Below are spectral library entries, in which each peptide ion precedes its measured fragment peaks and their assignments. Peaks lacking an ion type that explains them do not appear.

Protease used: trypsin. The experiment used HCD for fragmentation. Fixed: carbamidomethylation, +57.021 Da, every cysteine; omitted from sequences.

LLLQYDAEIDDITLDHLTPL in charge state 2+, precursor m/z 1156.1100
199.181 554 a(2)
227.176 999 b(2)
229.155 649 y(2)
316.112 116 DAE internal
330.204 158 y(3)
340.261 245 b(3)
355.235 267 LLQ internal
407.159 131 QYD internal
467.228 190 TLDH internal
468.320 190 b(4)
909.492 236 y(8)
1252.660 168 y(11)
1494.754 147 y(13)
1565.804 108 y(14)
1680.835 314 y(15)
Estimated probability: 99%

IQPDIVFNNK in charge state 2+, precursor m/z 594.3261
129.102 999 y(1)-H2O
130.087 196 y(1)-NH3
147.113 315 y(1)
214.156 86 a(2)
225.125 275 b(2)-NH3
242.149 357 b(2)
244.131 77 y(2)-NH3
261.156 68 y(2)
326.172 251 PDI internal
375.203 192 y(3)
425.240 128 PDIV internal
473.756 135 y(8)^2
505.236 80 y(4)-NH3
522.267 401 y(4)
621.336 238 y(5)
734.425 113 y(6)
849.453 108 y(7)
946.503 764 y(8)
1074.556 70 y(9)
Estimated probability: 99%